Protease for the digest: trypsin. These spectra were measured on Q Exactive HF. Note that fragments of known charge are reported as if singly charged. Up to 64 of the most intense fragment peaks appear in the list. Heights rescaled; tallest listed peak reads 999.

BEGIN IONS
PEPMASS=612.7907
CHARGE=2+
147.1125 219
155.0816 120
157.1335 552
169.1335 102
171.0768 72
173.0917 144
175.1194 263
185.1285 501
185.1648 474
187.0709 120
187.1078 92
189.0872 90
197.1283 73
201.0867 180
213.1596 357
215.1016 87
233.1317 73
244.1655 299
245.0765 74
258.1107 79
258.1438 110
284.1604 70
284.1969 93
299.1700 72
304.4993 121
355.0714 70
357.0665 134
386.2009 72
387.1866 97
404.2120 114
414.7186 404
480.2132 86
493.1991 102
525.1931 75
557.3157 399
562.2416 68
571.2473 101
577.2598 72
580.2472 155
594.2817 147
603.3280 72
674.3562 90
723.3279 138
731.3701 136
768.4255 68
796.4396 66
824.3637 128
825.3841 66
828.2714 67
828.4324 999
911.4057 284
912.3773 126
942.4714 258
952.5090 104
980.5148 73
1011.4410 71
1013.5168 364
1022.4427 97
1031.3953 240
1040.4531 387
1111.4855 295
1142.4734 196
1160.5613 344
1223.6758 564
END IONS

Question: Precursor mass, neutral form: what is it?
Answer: Evaluating 2 × (m/z − 1.00728) gives 1223.567 Da.

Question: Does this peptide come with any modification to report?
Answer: Reportable modification: yes; oxidation to kynurenine on W7.

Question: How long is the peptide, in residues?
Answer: Residues: 10.

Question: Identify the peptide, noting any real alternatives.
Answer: IAESTEW[Trp->Kynurenin]QEK, 90%

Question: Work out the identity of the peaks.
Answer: a2 157.1335; b2 185.1285; y8 1040.4531; y9 1111.4855; y7 911.4057; y1 147.1125; y4 594.2817; y5 723.3279; y6 824.3637; y3 404.2120; y2-H2O 258.1438; y8-H2O 1022.4427; y3-NH3 387.1866; y3-H2O 386.2009; y4-NH3 577.2598

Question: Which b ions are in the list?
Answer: b2.

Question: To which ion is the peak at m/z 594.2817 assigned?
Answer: m/z 594.2817 is assigned as y4, that is, the last 4 residues (WQEK), charge 1+.

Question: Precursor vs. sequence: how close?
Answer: The error is -0.1 ppm, given a calculated m/z of 612.7908.